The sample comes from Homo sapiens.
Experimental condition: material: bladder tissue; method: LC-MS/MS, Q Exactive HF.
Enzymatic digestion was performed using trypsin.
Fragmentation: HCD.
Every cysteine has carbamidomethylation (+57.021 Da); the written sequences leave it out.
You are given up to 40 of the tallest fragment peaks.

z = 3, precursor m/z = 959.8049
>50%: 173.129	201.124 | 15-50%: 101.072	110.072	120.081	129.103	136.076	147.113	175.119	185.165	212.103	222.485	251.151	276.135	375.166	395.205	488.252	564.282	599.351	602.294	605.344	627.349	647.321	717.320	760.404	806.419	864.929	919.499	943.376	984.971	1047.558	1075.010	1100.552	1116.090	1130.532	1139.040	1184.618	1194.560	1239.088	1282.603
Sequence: SLLSAQQYQEMEGNLHQLSNPIGYR via the M+1 peak [75%] or SLLSAQ[Deamidated]QYQEMEGNLHQLSNPIGYR [10%]
Protein's organism: Homo sapiens
Observed mass: 2876.393 Da (M+1 peak)
Fragment matches, assuming the first: 201.124 -> b2 | 173.129 -> a2 | 1075.010 -> y18^2+ | 1047.558 -> y9 | 136.076 -> Imm-Y | 175.119 -> y1 | 806.419 -> y7 | 110.072 -> Imm-H | 101.072 -> Imm-Q | 1184.618 -> y10 | 605.344 -> y5 | 212.103 -> int(NP) | 919.499 -> y8 | 251.151 -> int(LH) | 1194.560 -> y20-17^2+ | 1139.040 -> y19^2+ | 395.205 -> y3 | 984.971 -> y17-17^2+ | 864.929 -> y15^2+